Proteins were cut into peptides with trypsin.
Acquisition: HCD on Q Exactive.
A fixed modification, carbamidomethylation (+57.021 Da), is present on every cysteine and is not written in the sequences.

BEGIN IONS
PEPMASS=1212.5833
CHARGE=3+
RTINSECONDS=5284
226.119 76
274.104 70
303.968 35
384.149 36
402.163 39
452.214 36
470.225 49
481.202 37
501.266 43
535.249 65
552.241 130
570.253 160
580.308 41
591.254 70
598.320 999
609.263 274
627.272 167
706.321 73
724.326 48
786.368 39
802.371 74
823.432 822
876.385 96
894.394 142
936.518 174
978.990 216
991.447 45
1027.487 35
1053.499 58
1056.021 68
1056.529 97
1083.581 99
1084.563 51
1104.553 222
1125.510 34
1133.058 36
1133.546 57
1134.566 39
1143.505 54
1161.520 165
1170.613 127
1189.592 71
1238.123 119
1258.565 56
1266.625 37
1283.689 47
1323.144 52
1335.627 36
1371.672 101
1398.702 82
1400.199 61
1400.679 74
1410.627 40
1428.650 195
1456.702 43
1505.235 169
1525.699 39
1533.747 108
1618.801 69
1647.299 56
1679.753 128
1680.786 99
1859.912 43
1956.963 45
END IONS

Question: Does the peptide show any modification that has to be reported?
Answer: Yes - oxidation on P10, oxidation on P13 and oxidation on P16.

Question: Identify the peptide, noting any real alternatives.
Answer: TGDAGPAGPP[Oxidation]GPP[Oxidation]GPP[Oxidation]GPPGPPSGGYDLSFLPQPPQEK
Assignment confidence: 90%

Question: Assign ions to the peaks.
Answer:
598.320	y5
823.432	y7
609.263	b8-18
1104.553	y21(2+)
978.990	y18(2+)
1428.650	b17
936.518	y8
1505.235	y30(2+)
627.272	b8
1161.520	b14
570.253	b7
894.394	b11
552.241	b7-18
1679.753	b20
1170.613	y10
1238.123	y24(2+)
1533.747	y31(2+)
1371.672	y27(2+)
1083.581	y9
1056.529	y20(2+) isotope
876.385	b11-18
1398.702	y12
226.119	internal-PQ
706.321	b9-18
1189.592	y23(2+)
274.104	b3
1618.801	y14
1056.021	y20(2+)
535.249	internal-PP[Oxidation]GPP[Oxidation]G
1400.199	y28(2+)
1258.565	b15
1143.505	b14-18
1323.144	y26(2+)
724.326	b9
1283.689	y11
1956.963	y18
991.447	b12
501.266	y4
1859.912	y17
1456.702	y29(2+)
580.308	y5-18
1410.627	b17-18
1525.699	b18
402.163	b5
481.202	b6-18
1266.625	y25(2+)
384.149	b5-18
1133.058	y22(2+)
452.214	internal-PPQE

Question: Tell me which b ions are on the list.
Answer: b3, b5, b7, b8, b9, b11, b12, b14, b15, b17, b18 and b20.